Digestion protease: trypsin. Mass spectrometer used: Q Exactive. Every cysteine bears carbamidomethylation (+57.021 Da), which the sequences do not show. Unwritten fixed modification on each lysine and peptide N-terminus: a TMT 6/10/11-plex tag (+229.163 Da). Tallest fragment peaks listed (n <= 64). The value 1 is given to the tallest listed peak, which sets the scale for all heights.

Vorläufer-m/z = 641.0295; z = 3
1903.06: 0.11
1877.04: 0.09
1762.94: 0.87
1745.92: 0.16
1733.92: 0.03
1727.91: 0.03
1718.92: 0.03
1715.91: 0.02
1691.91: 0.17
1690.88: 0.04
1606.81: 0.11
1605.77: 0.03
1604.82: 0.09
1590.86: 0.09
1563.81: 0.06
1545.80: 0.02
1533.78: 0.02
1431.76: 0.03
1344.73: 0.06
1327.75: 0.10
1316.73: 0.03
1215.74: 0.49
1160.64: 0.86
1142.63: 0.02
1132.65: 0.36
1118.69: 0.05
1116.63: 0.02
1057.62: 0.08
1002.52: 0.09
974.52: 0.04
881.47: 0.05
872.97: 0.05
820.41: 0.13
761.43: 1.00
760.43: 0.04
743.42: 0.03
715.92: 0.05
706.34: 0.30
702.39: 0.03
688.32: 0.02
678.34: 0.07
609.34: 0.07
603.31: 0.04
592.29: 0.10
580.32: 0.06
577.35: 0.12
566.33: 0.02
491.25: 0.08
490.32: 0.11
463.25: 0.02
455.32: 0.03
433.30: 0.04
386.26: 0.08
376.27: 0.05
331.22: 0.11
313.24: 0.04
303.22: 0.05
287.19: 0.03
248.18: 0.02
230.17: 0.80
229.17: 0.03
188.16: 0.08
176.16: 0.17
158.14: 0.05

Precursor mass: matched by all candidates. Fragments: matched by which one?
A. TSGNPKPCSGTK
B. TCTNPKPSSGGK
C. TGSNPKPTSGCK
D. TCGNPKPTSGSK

Best fit: B

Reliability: confident, 99%
Peak annotations: 230.17 is whole tag; 303.22 is a1; 331.22 is b1; 376.27 is y1; 433.30 is y2; 455.32 is internal PK; 463.25 is a2; 490.32 is y3; 491.25 is b2; 577.35 is y4; 592.29 is b3; 678.34 is a4; 688.32 is b4-H2O; 706.34 is b4; 715.92 is y10^2+; 743.42 is y6-H2O; 761.43 is y6; 1118.69 is y7; 1132.65 is a6; 1142.63 is b6-H2O; 1160.64 is b6; 1215.74 is y8; 1316.73 is a8; 1344.73 is b8; 1431.76 is b9; 1545.80 is b11; 1590.86 is y11